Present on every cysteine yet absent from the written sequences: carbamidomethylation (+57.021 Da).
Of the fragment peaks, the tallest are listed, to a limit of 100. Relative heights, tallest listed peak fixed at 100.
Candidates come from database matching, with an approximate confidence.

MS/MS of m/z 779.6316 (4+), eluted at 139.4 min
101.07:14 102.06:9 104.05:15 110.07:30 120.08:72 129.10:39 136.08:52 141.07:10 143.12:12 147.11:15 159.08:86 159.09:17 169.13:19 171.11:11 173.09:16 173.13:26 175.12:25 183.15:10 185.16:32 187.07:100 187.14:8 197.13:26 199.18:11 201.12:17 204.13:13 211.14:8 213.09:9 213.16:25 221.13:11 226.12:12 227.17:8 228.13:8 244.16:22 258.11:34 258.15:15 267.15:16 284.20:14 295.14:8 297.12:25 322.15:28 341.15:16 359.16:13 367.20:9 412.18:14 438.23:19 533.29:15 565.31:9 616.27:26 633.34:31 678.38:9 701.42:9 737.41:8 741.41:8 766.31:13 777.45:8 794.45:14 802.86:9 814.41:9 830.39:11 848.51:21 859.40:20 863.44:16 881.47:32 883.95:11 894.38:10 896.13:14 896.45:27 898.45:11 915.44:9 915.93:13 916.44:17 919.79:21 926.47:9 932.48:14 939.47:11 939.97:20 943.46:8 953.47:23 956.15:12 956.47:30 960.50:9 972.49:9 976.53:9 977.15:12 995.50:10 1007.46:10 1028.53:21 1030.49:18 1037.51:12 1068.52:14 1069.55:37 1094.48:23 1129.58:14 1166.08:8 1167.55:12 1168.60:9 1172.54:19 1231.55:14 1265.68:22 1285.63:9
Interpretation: DAATAVEQEKEILLEMIHSIQNSQDM(+15.99)R - very high, 99%
Modifications: oxidation on M26; Elemental formula: C129H215N37O48S2; Precursor mass error: +0.4 ppm; Bond coverage: 14 of 26; Protein: BAG family molecular chaperone regulator 2 (Bag2, Q91YN9); Location: 44-70
Fragment annotation: b2 at 187.07, a2 at 159.08, b3 at 258.11, imm H at 110.07, y2 at 322.15, y10²⁺ at 616.27, y1 at 175.12, y24³⁺ at 953.47, y9 at 1094.48, y23³⁺ at 919.79, y14²⁺ at 859.40, b11 at 1172.54, y9-CH4SO at 1030.49, y15²⁺ isotope at 916.44, b4-H2O at 341.15, y2-CH4SO at 258.15, imm M at 104.05, imm Q at 101.07, b5-H2O at 412.18, y10 at 1231.55, y6 at 766.31, y15²⁺ at 915.93, b4 at 359.16, y10-CH4SO at 1167.55, y25³⁺ at 977.15, y15-CH4SO²⁺ at 883.95, y7 at 894.38, y8 at 1007.46, imm E at 102.06, y16²⁺ at 972.49, y13²⁺ at 802.86, b12 at 1285.63, y8-CH4SO at 943.46

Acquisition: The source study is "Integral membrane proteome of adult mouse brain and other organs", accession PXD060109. Biological source: Mus musculus. Sample details: genotype: wild type; material: heart; extract: integral membrane fraction (carbonate-extracted); time: adult. Peptides were generated by digestion with trypsin.